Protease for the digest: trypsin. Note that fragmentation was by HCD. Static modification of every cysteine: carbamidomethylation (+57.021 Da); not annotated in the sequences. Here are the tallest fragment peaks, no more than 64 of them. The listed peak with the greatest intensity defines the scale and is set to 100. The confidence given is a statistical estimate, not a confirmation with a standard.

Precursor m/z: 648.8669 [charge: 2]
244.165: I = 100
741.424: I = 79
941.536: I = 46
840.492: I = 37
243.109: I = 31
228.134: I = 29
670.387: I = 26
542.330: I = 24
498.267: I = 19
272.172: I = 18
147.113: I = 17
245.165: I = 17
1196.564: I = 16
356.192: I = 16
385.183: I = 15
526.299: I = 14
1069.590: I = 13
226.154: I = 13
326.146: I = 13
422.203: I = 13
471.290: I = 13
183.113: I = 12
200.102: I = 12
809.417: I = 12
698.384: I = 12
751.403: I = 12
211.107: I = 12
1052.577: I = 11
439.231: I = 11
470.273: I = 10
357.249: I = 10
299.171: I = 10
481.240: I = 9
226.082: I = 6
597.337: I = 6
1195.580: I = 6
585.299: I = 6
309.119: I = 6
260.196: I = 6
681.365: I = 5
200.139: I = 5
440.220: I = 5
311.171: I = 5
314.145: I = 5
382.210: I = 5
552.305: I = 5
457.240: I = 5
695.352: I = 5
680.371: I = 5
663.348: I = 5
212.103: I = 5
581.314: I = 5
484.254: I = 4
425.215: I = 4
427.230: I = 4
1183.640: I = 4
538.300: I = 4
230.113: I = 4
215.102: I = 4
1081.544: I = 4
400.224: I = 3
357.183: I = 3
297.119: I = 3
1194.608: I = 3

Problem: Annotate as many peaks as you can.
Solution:
y1 +K 147.113
y2 +P 244.165
y3 +I 357.249
y4 +N 471.290
y5 +A 542.330
y6 +Q 670.387
y7 +A 741.424
y8 +V 840.492
y9 +T 941.536
y10 +Q 1069.590
y11 +N 1183.640
b2 +IN 228.134
b3 +Q 356.192
b4 +T 457.240
y2-H2O 226.154
y10-NH3 1052.577
y10-H2O^2 526.299
b2-NH3 211.107
b4-H2O 439.231
b5-H2O 538.300
b8-NH3 809.417
a2 200.139
int. AQ 200.102
int. QT-H2O 212.103
int. QT 230.113
int. NQ 243.109
int. VAQ 299.171
int. QAN 314.145
int. AQAN 385.183
int. QANI 427.230
y2+i 245.165

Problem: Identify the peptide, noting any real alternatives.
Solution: {"INQTVAQANIPK": "99%"}

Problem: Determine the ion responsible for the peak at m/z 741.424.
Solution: The ion at m/z 741.424 is y7, corresponding to the last 7 residues (AQANIPK), charge 1+.

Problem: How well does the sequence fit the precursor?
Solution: That is an error of -0.4 ppm, since the calculated m/z is 648.8672.